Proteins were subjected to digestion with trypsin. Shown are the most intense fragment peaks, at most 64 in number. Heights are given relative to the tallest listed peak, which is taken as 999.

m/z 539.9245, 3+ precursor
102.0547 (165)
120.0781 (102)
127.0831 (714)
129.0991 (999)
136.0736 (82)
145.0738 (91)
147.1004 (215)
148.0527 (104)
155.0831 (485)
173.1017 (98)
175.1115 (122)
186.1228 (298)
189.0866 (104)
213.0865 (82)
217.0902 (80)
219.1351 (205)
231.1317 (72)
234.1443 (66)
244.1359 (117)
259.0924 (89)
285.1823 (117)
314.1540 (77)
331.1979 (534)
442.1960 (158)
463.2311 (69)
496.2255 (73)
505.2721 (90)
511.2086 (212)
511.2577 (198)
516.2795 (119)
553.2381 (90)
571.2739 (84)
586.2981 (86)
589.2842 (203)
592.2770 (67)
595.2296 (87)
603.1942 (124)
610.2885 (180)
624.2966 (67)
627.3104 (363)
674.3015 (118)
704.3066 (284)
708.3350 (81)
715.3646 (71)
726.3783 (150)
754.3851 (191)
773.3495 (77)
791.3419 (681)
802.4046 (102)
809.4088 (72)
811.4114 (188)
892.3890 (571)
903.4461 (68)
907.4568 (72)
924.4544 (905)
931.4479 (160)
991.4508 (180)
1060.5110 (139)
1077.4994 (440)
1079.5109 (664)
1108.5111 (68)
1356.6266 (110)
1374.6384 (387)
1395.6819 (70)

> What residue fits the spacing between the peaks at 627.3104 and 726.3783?
The observed gap, 99.0679, agrees with the residue mass of valine (V), 99.0684.

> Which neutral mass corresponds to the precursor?
1616.752 Da [(m/z − 1.00728) × 3].

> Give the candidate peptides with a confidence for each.
* GKPDTQVTSDEEPSK (confidence 99%)

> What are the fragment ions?
immonium E	102.0547
b2	186.1228
y2	234.1443
b6²⁺	314.1540
y3	331.1979
internal PDTQ	442.1960
y9²⁺	496.2255
y5-H2O	571.2739
y5	589.2842
b6-NH3	610.2885
b6	627.3104
y6	704.3066
b7	726.3783
y7	791.3419
b8-H2O	809.4088
y8	892.3890
y9	991.4508

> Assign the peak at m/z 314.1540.
The peak at m/z 314.1540 belongs to b6²⁺, i.e. the first 6 residues (GKPDTQ), charge 2+.

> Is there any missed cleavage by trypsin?
The peptide contains none.